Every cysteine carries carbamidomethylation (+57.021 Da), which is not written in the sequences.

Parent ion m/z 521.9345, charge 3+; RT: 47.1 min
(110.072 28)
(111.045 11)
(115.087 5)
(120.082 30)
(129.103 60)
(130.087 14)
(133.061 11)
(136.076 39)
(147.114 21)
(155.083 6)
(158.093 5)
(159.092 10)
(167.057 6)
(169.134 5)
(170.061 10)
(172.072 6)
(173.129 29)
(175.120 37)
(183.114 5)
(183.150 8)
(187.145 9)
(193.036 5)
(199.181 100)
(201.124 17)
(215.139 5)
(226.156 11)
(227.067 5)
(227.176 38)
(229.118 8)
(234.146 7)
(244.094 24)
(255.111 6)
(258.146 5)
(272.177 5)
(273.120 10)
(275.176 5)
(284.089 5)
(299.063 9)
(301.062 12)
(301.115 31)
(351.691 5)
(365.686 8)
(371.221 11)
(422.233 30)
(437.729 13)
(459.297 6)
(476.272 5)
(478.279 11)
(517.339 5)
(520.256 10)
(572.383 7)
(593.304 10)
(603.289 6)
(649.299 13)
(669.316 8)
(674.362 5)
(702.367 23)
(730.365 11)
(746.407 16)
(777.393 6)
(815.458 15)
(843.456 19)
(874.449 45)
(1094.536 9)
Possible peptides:
1. LIDQGYPKEMVDR: near certain, 99%
Monoisotopic mass: 1562.7763 Da | Mass error: +3.4 ppm | Backbone bonds with an ion: 7 of 12 | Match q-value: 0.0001 | Source protein: Nitrite oxidoreductase subunit A (narG, Q1PZD8) | Residues: 201-213 | Species: Kuenenia stuttgartiensis | Order not fixed by the main ion series: D3-Q4, G5-Y6, M10-D12
Peak annotations: [(136.076, "immonium Y"), (158.093, "y1-NH3"), (175.120, "y1"), (199.181, "a2"), (227.176, "b2"), (273.120, "y2-NH3"), (301.115, "int(DQG)"), (437.729, "y7^2"), (520.256, "y4"), (603.289, "y10-NH3^2"), (649.299, "y5"), (669.316, "y11^2"), (777.393, "y6"), (874.449, "y7"), (1094.536, "y9")]

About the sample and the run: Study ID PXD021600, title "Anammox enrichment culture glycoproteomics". Species in the dataset: Candidatus Kuenenia stuttgartensis and Candidatus Brocadia sapporoensis. Recorded for this sample: material: enrichment culture biomass. Proteins were digested with trypsin. MS instrument: Q Exactive | fragmentation: HCD.